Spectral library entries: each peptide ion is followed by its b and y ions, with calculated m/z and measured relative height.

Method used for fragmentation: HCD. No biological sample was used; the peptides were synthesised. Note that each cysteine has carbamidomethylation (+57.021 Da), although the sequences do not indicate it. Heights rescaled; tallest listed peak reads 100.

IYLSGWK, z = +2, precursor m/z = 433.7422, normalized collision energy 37
147.113 58 y1
277.155 35 b2
333.192 57 y2
390.214 66 y3
477.246 100 y4
590.330 59 y5
753.393 30 y6

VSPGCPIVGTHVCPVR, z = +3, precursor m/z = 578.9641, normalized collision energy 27
175.119 1 y1
187.108 14 b2
371.240 3 y3
384.203 2 y6++
434.727 2 y7++
463.237 5 y8++
501.213 2 b5
512.771 9 y9++
531.271 9 y4
569.313 4 y10++
617.840 100 y11++
630.339 7 y5
697.855 23 y12++
726.366 30 y13++
767.398 5 y6
774.892 68 y14++
818.408 8 y15++
868.446 1 y7
925.467 13 y8
1024.536 6 y9
1234.672 7 y11

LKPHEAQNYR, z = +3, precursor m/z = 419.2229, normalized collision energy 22
175.119 7 y1
242.186 7 b2
303.174 3 b5++
338.182 2 y2
338.692 3 b6++
402.722 1 b7++
452.225 4 y3
459.215 10 y7++
507.741 100 y8++
571.789 10 y9++
651.321 5 y5
780.363 7 y6